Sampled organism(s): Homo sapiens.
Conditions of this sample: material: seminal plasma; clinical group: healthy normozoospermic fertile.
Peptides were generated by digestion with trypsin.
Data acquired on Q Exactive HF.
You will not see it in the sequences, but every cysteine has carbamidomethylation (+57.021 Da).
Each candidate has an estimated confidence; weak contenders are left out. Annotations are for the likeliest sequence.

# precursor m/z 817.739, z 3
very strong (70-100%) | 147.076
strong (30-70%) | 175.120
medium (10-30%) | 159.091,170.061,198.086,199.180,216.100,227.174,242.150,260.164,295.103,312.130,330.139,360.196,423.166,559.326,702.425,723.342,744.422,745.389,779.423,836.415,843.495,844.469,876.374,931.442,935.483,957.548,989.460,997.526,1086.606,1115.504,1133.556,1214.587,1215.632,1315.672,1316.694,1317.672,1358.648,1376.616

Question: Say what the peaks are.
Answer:
m/z 175.120: y1 +R
m/z 559.326: y4 +KQQ
m/z 745.389: y6 +AN(+0.98)
m/z 844.469: y7 +V
m/z 957.548: y8 +L
m/z 1086.606: y9 +E
m/z 1215.632: y10 +E
m/z 1316.694: y11 +T
m/z 779.423: y13^2 +LQ
m/z 997.526: y17^2
m/z 1133.556: y20^2 +GSQ
m/z 330.139: b4
m/z 312.130: b4-18
m/z 876.374: b9-18
m/z 989.460: b10-18

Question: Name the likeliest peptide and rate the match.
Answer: QGGSQSSYVLQTEELVAN(+0.98)KQQR
Estimated probability: 85%
Runners-up: QGGSQSSYVLQTEELVANKQQ(+0.98)R, 5%; QGGSQSSYVLQTEELVANKQ(+0.98)QR, 5%